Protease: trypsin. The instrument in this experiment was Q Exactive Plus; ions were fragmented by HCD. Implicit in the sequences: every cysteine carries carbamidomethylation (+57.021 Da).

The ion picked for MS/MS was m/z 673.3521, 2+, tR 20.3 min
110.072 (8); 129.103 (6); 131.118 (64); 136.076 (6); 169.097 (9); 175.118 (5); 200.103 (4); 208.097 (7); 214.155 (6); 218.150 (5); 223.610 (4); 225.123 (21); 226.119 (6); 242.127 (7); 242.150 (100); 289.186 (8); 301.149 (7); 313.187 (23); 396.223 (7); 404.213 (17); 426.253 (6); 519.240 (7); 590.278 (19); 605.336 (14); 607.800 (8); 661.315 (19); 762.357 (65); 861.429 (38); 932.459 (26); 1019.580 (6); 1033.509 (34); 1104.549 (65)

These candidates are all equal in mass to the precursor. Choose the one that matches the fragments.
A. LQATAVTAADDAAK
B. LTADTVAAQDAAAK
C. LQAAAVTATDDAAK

A
Match counts for b and y ions: 13 for A, 2 for B and 8 for C.

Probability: 99%
Peak assignments: 242.15: b2; 762.36: y8; 1104.55: y12; 861.43: y9; 1033.51: y11; 932.46: y10; 313.19: b3; 225.12: b2-NH3; 661.32: y7; 590.28: y6; 404.21: y4; 607.80: y13-H2O 2+; 289.19: y3; 519.24: y5; 301.15: QAT internal; 396.22: b4-H2O; 214.16: a2; 129.10: y1-H2O; 218.15: y2; 200.10: QA internal